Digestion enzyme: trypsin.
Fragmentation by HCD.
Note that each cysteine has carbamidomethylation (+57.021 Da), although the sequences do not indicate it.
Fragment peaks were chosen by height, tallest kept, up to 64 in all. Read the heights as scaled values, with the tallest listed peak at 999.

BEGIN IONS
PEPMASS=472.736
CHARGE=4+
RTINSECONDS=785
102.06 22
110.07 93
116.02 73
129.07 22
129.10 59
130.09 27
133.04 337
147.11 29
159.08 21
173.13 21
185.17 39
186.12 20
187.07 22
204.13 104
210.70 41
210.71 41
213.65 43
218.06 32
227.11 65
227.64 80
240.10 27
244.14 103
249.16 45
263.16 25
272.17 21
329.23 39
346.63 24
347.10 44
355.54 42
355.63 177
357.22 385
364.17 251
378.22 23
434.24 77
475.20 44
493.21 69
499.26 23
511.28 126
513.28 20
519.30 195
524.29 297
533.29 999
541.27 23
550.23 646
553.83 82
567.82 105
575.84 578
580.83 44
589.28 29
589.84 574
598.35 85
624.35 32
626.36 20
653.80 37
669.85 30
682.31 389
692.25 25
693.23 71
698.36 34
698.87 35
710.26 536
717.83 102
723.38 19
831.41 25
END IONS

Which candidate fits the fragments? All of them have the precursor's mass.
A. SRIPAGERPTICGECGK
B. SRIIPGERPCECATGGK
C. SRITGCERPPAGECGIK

Result: A, SRIPAGERPTICGECGK. Per candidate, the matched b and y ions number 20 for A, 4 for B and 4 for C.

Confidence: 99%
Assignments:
mz,ion
102.06,imm. E
129.07,int(AG)
129.10,y1-H2O+
130.09,y1-NH3+
133.04,imm. C(cam)
147.11,y1+
159.08,int(GE-CO)
186.12,y2-H2O+
187.07,int(GE)
204.13,y2+
218.06,int(CG)
227.11,b2-NH3+
227.64,b4++
244.14,b2+
263.16,b5++
329.23,a3+
346.63,y6-H2O++
347.10,int(CGE)
355.63,y6++
357.22,b3+
364.17,y3+
434.24,b8++
475.20,y4-H2O+
493.21,y4+
524.29,b10-H2O++
533.29,b10++
550.23,y5+
580.83,b11-H2O++
589.28,y10++
589.84,b11++
653.80,y11++
669.85,b12++
682.31,y12++
692.25,y6-H2O+
693.23,y6-NH3+
698.36,b13++
710.26,y6+
717.83,y13++